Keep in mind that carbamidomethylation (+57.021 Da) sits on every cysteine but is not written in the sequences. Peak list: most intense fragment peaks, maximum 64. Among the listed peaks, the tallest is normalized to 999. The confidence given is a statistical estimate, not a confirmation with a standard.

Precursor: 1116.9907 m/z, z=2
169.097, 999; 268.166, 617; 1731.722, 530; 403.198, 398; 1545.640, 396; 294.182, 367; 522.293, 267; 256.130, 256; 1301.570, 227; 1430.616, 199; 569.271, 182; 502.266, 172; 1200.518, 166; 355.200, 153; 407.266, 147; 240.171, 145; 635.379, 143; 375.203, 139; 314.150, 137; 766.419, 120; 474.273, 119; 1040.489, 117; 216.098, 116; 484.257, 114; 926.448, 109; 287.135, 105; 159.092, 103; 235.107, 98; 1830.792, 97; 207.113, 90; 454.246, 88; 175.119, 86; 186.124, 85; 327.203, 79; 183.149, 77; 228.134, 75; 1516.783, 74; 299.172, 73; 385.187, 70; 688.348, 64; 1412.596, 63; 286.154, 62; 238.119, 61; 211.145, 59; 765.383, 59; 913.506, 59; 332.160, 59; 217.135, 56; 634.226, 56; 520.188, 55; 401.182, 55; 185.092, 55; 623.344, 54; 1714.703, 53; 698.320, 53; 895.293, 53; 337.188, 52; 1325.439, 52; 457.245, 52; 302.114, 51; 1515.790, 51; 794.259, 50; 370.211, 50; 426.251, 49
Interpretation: FSPAVWDETCNCMLDIFK (secure)
Modified residues: only the fixed ones; Elemental formula: C99H145N23O30S3; Calculated mass: 2231.9690 Da; Mass error: -1.0 ppm; Bonds covered: 15 of 17; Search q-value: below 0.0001; Protein match: Brefeldin A-inhibited guanine nucleotide-exchange protein 2 (Arfgef2, A2A5R2); Protein positions: 1469-1486; Protein's organism: Mus musculus; Measured neutral mass: 2231.967 Da; Order not fixed by the main ion series: F1-S2, F17-K18
Ions assigned: immonium W = 159.092, internal PA = 169.097, internal SP = 185.092, a2 = 207.113, b2 = 235.107, internal SPA-H2O = 238.119, internal SPA = 256.130, internal PAV = 268.166, internal VW = 286.154, y2 = 294.182, internal WD = 302.114, b3-H2O = 314.150, b3 = 332.160, internal SPAV = 355.200, a4 = 375.203, b4-H2O = 385.187, internal VWD = 401.182, b4 = 403.198, y3 = 407.266, internal PAVW = 454.246, a5 = 474.273, b5-H2O = 484.257, b5 = 502.266, internal CMLD = 520.188, y4 = 522.293, internal PAVWD = 569.271, y5 = 635.379, b6 = 688.348, internal PAVWDE = 698.320, y6 = 766.419, y7 = 926.448, y8 = 1040.489, y9 = 1200.518, y10 = 1301.570, y11-H2O = 1412.596, y11 = 1430.616, y12 = 1545.640, y13-NH3 = 1714.703, y13 = 1731.722, y14 = 1830.792

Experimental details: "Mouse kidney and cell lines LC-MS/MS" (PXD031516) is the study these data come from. Taxonomy: Mus musculus. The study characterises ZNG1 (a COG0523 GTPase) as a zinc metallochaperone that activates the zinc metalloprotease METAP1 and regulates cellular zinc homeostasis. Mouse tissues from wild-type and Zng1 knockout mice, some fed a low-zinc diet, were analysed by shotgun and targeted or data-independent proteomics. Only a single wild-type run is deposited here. The sample: genotype: wild type. The digest was prepared with trypsin. The fragmentation method was HCD.